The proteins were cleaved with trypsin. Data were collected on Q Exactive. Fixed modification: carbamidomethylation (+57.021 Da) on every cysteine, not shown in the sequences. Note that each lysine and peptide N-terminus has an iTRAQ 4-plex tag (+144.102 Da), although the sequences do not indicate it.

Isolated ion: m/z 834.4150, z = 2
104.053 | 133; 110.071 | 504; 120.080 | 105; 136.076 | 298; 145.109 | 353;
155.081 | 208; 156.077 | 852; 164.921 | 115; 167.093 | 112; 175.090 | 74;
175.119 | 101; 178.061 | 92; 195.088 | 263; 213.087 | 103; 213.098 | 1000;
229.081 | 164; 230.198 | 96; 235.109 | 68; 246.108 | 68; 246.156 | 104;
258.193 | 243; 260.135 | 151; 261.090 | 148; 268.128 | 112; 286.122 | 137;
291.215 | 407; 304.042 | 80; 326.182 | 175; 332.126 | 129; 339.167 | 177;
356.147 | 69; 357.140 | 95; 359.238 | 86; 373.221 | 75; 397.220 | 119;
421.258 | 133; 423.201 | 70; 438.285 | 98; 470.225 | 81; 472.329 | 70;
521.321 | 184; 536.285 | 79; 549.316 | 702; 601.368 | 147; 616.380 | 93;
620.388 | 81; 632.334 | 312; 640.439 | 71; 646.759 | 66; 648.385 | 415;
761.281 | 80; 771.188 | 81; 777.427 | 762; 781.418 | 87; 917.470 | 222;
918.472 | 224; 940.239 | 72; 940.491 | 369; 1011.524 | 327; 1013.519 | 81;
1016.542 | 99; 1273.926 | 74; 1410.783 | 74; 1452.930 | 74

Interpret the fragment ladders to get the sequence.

For the precursor at m/z 834.4150 in charge state 2+, the neutral mass is 1666.815 Da.

y series, reading in from the C-terminus, initial value water plus a proton (19.018):
y1 156.077: +137.059 = H
y2 213.098: +57.021 = G
y3 326.182: +113.084 = L/I
y4 397.220: +71.038 = A
Delta mass, final y ion to intact peptide (MH+): 1270.60 = an open gap

Reading from the N-terminal end, the b series starts at a proton (1.007):
b1 258.193: +257.186 = L/I with the terminal +144.10
b2 421.258: +163.065 = Y
b3 549.316: +128.058 = Q
b4 648.385: +99.069 = V
b5 777.427: +129.042 = E
b6 940.491: +163.064 = Y
b7 1011.524: +71.033 = A

The complement of y 397.220 lies 260.09 from b 1011.524: a gap that may be E + M (this step gives no order)

So far the sequence reads LYQVEYA[260.09 Da]ALGH, with masses in place of the unread parts. Each L may be isoleucine.

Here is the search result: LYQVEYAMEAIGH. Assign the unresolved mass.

- ME: calculated 260.083, observed 260.09
Whole peptide: calculated 1666.815 Da, measured 1666.815.

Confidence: 99%
Peaks accounted for:
imm M: 104.05
imm H: 110.07
imm Y: 136.08
whole tag: 145.11
y_1: 156.08
y_2-H2O: 195.09
y_2: 213.10
a_1: 230.20
internal YA: 235.11
b_1: 258.19
internal ME: 261.09
y_3: 326.18
internal AME: 332.13
y_4: 397.22
b_2: 421.26
a_3: 521.32
b_3: 549.32
a_4: 620.39
b_4: 648.39
b_5: 777.43
b_6: 940.49
b_7: 1011.52